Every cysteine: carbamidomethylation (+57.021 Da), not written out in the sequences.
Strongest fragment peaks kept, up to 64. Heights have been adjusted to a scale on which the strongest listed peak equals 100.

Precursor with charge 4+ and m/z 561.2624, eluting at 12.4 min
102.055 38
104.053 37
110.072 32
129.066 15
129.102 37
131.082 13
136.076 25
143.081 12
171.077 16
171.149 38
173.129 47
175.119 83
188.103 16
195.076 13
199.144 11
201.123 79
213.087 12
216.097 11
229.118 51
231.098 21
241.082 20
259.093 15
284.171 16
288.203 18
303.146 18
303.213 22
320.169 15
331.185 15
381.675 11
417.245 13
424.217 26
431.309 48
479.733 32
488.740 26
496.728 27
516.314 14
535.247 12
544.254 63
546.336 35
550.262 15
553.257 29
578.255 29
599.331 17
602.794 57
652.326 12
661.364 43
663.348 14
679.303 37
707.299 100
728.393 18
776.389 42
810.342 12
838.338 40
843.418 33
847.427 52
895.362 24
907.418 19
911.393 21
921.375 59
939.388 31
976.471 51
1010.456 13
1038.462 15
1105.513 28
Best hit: YREEEMTVVEEADDDKKR
Probability correct: 99%
Modified residues: none; Calculated monoisotopic mass: 2241.0219 Da; Mass error: -0.6 ppm; Species: Homo sapiens; Observed mass: 2241.020 Da; Order not shown by the fragments: Y1-R2
Matched peaks:
102.055 38 imm E
104.053 37 imm M
110.072 32 ?
129.066 15 ?
129.102 37 ?
131.082 13 ?
136.076 25 imm Y
143.081 12 ?
171.077 16 ?
171.149 38 internal-VV-CO
173.129 47 internal-TV-CO
175.119 83 y1
188.103 16 ?
195.076 13 ?
199.144 11 internal-VV
201.123 79 internal-TV
213.087 12 ?
216.097 11 ?
229.118 51 internal-VE
231.098 21 internal-EE-CO
241.082 20 internal-EE-H2O
259.093 15 internal-EE
284.171 16 ?
288.203 18 ?
303.146 18 b2-NH3
303.213 22 y2
320.169 15 b2
331.185 15 y5 2+
381.675 11 ?
417.245 13 ?
424.217 26 y7 2+
431.309 48 y3
479.733 32 y8-H2O 2+
488.740 26 y8 2+
496.728 27 ?
516.314 14 ?
535.247 12 ?
544.254 63 y9-H2O 2+
546.336 35 y4
550.262 15 a4
553.257 29 y9 2+
578.255 29 b4
599.331 17 ?
602.794 57 y10 2+
652.326 12 y11 2+
661.364 43 y5
663.348 14 ?
679.303 37 a5
707.299 100 b5
728.393 18 ?
776.389 42 y6
810.342 12 a6
838.338 40 b6
843.418 33 ?
847.427 52 y7
895.362 24 ?
907.418 19 ?
911.393 21 a7
921.375 59 b7-H2O
939.388 31 b7
976.471 51 y8
1010.456 13 a8
1038.462 15 b8
1105.513 28 y9

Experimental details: The sample derives from Homo sapiens. Proteolysis: trypsin. Fragmentation was carried out by HCD.